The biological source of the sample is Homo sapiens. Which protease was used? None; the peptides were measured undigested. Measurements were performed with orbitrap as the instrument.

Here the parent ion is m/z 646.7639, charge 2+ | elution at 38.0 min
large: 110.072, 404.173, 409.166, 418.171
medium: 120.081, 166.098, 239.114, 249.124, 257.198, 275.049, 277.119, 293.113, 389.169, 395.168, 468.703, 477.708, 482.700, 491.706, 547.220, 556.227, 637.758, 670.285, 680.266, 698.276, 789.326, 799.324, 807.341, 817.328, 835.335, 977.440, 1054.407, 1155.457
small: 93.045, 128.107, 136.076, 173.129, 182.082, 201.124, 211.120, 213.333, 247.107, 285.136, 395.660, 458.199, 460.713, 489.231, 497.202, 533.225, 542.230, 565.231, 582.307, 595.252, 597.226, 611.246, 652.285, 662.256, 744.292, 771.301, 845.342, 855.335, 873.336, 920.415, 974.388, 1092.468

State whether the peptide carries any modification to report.
The answer is no.

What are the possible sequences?
HTEENSHFEY (very strong, 99%)

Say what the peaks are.
m/z 182.082: y(1)+
m/z 595.252: y(4)+
m/z 1054.407: y(8)+
m/z 1155.457: y(9)+
m/z 239.114: b(2)+
m/z 497.202: b(4)+
m/z 611.246: b(5)+
m/z 698.276: b(6)+
m/z 835.335: b(7)+
m/z 418.171: b(7)++
m/z 491.706: b(8)++
m/z 556.227: b(9)++
m/z 293.113: y(2)-H2O+
m/z 680.266: b(6)-H2O+
m/z 817.328: b(7)-H2O+
m/z 409.166: b(7)-H2O++
m/z 482.700: b(8)-H2O++
m/z 547.220: b(9)-H2O++
m/z 211.120: a(2)+
m/z 670.285: a(6)+
m/z 807.341: a(7)+
m/z 637.758: prec-H2O++
m/z 249.124: int. FE-CO
m/z 277.119: int. FE
m/z 285.136: int. HF
m/z 110.072: imm H
m/z 120.081: imm F
m/z 136.076: imm Y

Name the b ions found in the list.
b2, b4, b5, b6, b7, b8 and b9.

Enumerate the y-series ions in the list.
y1, y4, y8 and y9.

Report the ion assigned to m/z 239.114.
m/z 239.114 is b(2)+: the first 2 residues (HT), charge 1+.